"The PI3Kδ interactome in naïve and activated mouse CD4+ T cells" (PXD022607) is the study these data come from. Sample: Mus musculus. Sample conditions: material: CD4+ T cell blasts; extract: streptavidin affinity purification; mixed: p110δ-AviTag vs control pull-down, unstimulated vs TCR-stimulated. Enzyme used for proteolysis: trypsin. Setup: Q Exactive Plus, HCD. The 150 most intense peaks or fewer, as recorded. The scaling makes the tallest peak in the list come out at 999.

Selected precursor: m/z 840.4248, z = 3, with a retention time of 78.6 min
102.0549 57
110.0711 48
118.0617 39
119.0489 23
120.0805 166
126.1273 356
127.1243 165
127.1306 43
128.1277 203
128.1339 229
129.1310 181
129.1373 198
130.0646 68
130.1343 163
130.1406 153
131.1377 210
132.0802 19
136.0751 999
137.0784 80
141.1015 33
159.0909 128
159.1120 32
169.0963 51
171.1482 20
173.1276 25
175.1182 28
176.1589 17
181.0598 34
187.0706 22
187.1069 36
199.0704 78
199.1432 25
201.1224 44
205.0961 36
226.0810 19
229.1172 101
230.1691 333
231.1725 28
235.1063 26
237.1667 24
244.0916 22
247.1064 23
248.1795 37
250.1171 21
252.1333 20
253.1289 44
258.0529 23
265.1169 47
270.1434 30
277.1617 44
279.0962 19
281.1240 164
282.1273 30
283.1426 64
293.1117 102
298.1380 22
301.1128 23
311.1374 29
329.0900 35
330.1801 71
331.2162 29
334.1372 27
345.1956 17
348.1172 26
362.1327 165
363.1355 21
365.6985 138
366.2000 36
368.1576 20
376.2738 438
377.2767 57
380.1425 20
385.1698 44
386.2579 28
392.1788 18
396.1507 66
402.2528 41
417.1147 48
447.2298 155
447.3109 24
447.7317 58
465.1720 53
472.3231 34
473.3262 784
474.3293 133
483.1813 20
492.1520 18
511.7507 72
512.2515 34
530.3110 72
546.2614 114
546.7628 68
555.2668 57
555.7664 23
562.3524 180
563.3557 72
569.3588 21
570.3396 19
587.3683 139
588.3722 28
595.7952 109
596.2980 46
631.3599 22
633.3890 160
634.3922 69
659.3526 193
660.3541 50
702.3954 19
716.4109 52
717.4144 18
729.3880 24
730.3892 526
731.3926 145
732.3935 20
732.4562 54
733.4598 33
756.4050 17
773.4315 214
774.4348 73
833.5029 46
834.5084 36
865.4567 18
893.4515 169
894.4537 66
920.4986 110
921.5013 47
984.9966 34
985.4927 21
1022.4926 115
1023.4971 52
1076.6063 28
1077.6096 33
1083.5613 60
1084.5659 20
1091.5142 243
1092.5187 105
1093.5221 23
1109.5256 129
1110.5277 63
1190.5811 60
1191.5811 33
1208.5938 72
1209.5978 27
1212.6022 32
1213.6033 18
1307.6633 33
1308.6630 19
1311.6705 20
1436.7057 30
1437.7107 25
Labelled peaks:
102.0549,immonium E
120.0805,immonium F
126.1273,tag reporter
127.1243,tag reporter
127.1306,tag reporter
128.1277,tag reporter
128.1339,tag reporter
129.1310,tag reporter
129.1373,tag reporter
130.1343,tag reporter
130.1406,tag reporter
131.1377,tag reporter
136.0751,immonium Y
137.0784,immonium Y iso1
159.1120,SV-CO internal
169.0963,SV-H2O internal
171.1482,VV-CO internal
187.0706,GE internal
187.1069,SV internal
199.1432,VV internal
201.1224,VE-CO internal
205.0961,FG internal
226.0810,EN-H2O internal
229.1172,VE internal
230.1691,tag ion
231.1725,tag ion iso1
235.1063,AY internal
237.1667,y(2)++
244.0916,EN internal
265.1169,YE-CO internal
283.1426,YF-CO internal
293.1117,YE internal
301.1128,GEN internal
311.1374,YF internal
331.2162,b(1)
334.1372,FGE internal
362.1327,YES-H2O internal
363.1355,YES-H2O internal iso1
368.1576,YFG internal
376.2738,y(1)
377.2767,y(1) iso1
380.1425,YES internal
392.1788,VEY internal
402.2528,b(2)
473.3262,y(2)
474.3293,y(2) iso1
530.3110,b(3)
569.3588,y(3)-H2O
570.3396,y(3)-NH3
587.3683,y(3)
588.3722,y(3) iso1
631.3599,a(4)
659.3526,b(4)
660.3541,b(4) iso1
702.3954,a(5)
716.4109,y(4)
717.4144,y(4) iso1
730.3892,b(5)
731.3926,b(5) iso1
732.3935,b(5) iso2
756.4050,y(5)-NH3
773.4315,y(5)
774.4348,y(5) iso1
865.4567,a(6)
893.4515,b(6)
894.4537,b(6) iso1
920.4986,y(6)
921.5013,y(6) iso1
1022.4926,b(7)
1023.4971,b(7) iso1
1083.5613,y(7)
1084.5659,y(7) iso1
1091.5142,b(8)-H2O
1092.5187,b(8)-H2O iso1
1093.5221,b(8)-H2O iso2
1109.5256,b(8)
1110.5277,b(8) iso1
1190.5811,b(9)-H2O
1191.5811,b(9)-H2O iso1
1208.5938,b(9)
1209.5978,b(9) iso1
1212.6022,y(8)
1213.6033,y(8) iso1
1307.6633,b(10)
1308.6630,b(10) iso1
1311.6705,y(9)
1436.7057,b(11)
1437.7107,b(11) iso1
Match: (tmt)-TAQEAYESVVEYFGENPK(tmt)
Probability: 99%
Molecular formula: C108[13C]8H173N23[15N]2O37; Calculated monoisotopic mass: 2518.2633 Da; Mass error: -4.3 ppm; Explained intensity: 74%; Bonds covered: 17 of 17; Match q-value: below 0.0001; Source protein: Formin-like protein 1 (Fmnl1, Q9JL26); Protein positions: 957-974; Species: Mus musculus; Measured neutral mass: 2518.253 Da; Residues whose order the peaks leave open: none